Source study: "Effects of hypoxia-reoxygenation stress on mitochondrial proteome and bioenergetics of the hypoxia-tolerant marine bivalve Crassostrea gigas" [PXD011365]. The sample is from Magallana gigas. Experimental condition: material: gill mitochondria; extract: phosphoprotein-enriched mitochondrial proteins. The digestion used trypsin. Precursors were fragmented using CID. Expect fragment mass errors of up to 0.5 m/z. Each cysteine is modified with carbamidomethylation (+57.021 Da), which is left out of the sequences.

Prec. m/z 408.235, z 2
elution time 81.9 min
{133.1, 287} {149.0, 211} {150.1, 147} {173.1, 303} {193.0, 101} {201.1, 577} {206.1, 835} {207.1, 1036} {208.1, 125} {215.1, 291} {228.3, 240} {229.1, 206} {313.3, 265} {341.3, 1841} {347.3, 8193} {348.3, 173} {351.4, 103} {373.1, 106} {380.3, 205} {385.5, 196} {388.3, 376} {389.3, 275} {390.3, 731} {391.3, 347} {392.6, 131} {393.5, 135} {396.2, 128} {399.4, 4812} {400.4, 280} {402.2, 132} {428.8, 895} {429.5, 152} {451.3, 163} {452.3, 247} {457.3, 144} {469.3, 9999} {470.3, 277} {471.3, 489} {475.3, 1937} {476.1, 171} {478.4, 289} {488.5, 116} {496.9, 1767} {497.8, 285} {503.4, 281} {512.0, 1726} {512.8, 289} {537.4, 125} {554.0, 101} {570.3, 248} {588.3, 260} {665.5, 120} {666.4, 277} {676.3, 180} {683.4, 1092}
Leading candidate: GGILQTLN
Est. probability: 99%
Explained intensity: 66%
Bonds covered: 4 of 7
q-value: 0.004
Precursor neutral mass: 814.455 Da
Peptide ends: one end was not made by the enzyme
Order not fixed by the main ion series: G1-I3, T6-L7
Matched peaks:
469.3 → b5
347.3 → y3
399.4 → prec-H2O(2+)
475.3 → y4
341.3 → b4
683.4 → b7
133.1 → y1
470.3 → b5 isotope
666.4 → b7-NH3
588.3 → y5
452.3 → b5-NH3
476.1 → y4 isotope